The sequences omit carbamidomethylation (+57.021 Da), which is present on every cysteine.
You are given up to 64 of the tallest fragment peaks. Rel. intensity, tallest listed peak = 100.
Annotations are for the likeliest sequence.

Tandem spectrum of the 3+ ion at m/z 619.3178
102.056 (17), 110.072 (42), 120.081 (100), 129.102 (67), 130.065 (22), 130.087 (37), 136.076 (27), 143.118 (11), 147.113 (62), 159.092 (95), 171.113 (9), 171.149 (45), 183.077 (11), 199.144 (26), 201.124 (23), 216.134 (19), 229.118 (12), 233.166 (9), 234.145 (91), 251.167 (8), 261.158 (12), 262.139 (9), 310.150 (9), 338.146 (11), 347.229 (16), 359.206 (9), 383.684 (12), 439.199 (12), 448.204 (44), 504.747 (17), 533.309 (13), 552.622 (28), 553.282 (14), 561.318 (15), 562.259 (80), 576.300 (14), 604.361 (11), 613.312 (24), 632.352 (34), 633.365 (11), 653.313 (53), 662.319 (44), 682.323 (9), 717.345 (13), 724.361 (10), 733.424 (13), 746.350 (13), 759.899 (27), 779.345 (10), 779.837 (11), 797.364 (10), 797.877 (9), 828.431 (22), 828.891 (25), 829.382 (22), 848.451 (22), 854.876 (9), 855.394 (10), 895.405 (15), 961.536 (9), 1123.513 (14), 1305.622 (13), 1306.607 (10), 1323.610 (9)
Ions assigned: 147.113 [y1 +K]; 234.145 [y2 +S]; 347.229 [y3 +I]; 533.309 [y4 +W]; 733.424 [y6 +LS]; 848.451 [y7 +D]; 961.536 [y8 +L]; 759.899 [y13^2+]; 828.431 [y14^2+ +H]; 552.622 [y14^3+]; 576.300 [y15^3+ +A]; 338.146 [b3 +(ac)-SAH]; 383.684 [b7^2+]; 895.405 [b8 +E]; 448.204 [b8^2+]; 504.747 [b9^2+ +L]; 1123.513 [b10 +D]; 562.259 [b10^2+]; 662.319 [b12^2+ +LS]; 129.102 [y1-H2O]; 130.087 [y1-NH3]; 216.134 [y2-H2O]; 183.077 [b2-H2O]; 439.199 [b8-H2O^2+]; 1305.622 [b12-H2O]; 1306.607 [b12-NH3]; 653.313 [b12-H2O^2+]; 746.350 [b13-H2O^2+]; 102.056 [a1]; 310.150 [a3]; 613.312 [precursor-H2O^3+]; 201.124 [internal-LS]; 229.118 [internal-LD]; 110.072 [immonium H]; 159.092 [immonium W]
Proposed peptide: (ac)-SAHNRGTELDLSWISK (confident)
Modifications: acetylation on the N-terminus
Theoretical neutral mass: 1854.9224 Da
Error: +4.9 ppm
Intensity explained: 66%
Protein match: Deoxyribose-phosphate aldolase (DERA, Q9Y315)
Location: 2-17
Protein's organism: Homo sapiens
Precursor neutral mass: 1854.932 Da
Order taken from the database: N4-T7, L11-S12

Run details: The sample derives from Homo sapiens. The sample: method: Q Exactive, LC-MS/MS. Digest: trypsin. Which fragmentation method? HCD.